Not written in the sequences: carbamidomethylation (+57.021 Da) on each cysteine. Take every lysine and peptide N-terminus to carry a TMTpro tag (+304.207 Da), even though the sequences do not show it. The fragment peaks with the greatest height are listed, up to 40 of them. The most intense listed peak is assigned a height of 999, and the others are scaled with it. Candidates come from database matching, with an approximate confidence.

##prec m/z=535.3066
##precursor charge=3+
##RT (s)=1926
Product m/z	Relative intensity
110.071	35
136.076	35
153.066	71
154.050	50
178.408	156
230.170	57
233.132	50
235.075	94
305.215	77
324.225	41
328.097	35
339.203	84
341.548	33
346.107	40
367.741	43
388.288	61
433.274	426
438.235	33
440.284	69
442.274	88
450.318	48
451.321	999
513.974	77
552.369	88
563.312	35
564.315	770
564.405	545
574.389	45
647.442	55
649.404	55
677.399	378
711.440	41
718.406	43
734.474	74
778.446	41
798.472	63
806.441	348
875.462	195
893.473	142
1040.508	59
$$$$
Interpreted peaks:
451.321 → y1
564.405 → y2
711.440 → y3
798.472 → y4
806.441 → b4
893.473 → b5
1040.508 → b6
647.442 → y3-CH4SO
734.474 → y4-CH4SO
875.462 → b5-H2O
778.446 → a4
513.974 → precursor-CH4SO+++
235.075 → int. SM[Oxidation]
305.215 → whole tag
Ranking:
1. IDLCSM[Oxidation]LK (confidence 0.98)
Modifications: oxidation on M6; Elemental formula: C57[13C]14H124N12[15N]4O20S2; Calculated mass: 1602.8970 Da; Precursor error: +0.6 ppm; Backbone bonds with an ion: 4 of 7; Source protein: A-kinase anchor protein 7 isoform gamma (AKAP7, Q9P0M2); Position in protein: 260-267; Neutral mass: 1602.898 Da

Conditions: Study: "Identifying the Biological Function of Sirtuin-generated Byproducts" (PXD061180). Origin (species): Homo sapiens. Experimental condition: strain: HCT116; material: cell lysate; extract: soluble fraction after 48-58 °C heat gradient; multiplexed treatments: water control, O-acetyl-ADP-ribose, ADP-ribose, nicotinamide, NAD, AMP (1 mM each). The sample was digested using trypsin. Setup: Orbitrap Fusion Lumos, HCD.